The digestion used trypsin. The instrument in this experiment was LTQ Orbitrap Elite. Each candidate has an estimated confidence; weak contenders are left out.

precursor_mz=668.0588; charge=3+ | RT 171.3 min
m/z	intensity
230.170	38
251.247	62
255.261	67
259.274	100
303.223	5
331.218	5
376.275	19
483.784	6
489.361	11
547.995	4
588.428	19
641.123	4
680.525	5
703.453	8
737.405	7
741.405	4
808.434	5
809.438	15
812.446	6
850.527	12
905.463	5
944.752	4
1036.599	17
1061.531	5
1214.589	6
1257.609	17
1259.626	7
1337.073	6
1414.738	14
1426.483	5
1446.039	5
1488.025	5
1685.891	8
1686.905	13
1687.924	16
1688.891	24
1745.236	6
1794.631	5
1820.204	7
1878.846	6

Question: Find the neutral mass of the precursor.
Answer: First m/z − 1.00728, then × 3: 2001.155 Da.

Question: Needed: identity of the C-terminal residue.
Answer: K, lysine.

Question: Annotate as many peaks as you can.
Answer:
376.275  y1 +K(tmt)
489.361  y2 +L
588.428  y3 +V
703.453  y4 +D
850.527  y5 +F
1036.599  y6 +W
331.218  b1 +(tmt)-T
483.784  b4^2 +YK(tmt)D
1414.738  b7 +WFD
303.223  a1
230.170  intact tag

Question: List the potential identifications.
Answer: (tmt)-TYK(tmt)DWFDVLK(tmt)
Match confidence: very high, 99%
Not ruled out: n/a